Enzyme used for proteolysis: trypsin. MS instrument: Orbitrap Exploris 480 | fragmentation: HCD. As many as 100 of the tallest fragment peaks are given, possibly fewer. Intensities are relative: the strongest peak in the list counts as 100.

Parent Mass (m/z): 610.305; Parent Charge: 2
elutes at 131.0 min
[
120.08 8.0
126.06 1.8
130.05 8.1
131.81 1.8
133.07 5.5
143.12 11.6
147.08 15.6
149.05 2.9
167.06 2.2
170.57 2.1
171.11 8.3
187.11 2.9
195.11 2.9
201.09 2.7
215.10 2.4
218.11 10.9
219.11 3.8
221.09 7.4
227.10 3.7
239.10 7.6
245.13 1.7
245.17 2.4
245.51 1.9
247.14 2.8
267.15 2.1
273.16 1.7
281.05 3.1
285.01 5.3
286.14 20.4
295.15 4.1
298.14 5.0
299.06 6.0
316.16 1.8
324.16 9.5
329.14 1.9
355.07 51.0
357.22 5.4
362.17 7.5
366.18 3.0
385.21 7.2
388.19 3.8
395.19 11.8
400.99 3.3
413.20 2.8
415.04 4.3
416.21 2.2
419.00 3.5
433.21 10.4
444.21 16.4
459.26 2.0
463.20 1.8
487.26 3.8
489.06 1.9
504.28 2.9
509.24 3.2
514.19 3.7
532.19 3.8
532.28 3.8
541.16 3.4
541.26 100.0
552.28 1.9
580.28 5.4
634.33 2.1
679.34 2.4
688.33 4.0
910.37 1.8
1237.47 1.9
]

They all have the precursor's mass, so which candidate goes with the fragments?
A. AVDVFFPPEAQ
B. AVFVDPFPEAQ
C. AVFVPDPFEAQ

Pick A, AVDVFFPPEAQ. Count of matched b and y ions: 10 for A, 6 for B and 3 for C.

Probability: 0.99
Fragment ions: 120.08: imm. F, 130.05: y1-NH3, 143.12: a2, 147.08: y1, 171.11: b2, 187.11: int(VD-CO), 195.11: int(PP), 201.09: y2-NH3, 215.10: int(VD), 218.11: y2, 227.10: int(PE), 245.13: int(FP), 247.14: int(VF), 267.15: int(FF-CO), 286.14: b3, 295.15: int(FF), 298.14: int(PEA), 324.16: int(PPE), 329.14: y3-H2O, 357.22: a4, 362.17: int(DVF), 385.21: b4, 395.19: int(PPEA), 444.21: y4, 504.28: a5, 509.24: int(DVFF), 532.28: b5, 541.26: y5, 679.34: b6, 688.33: y6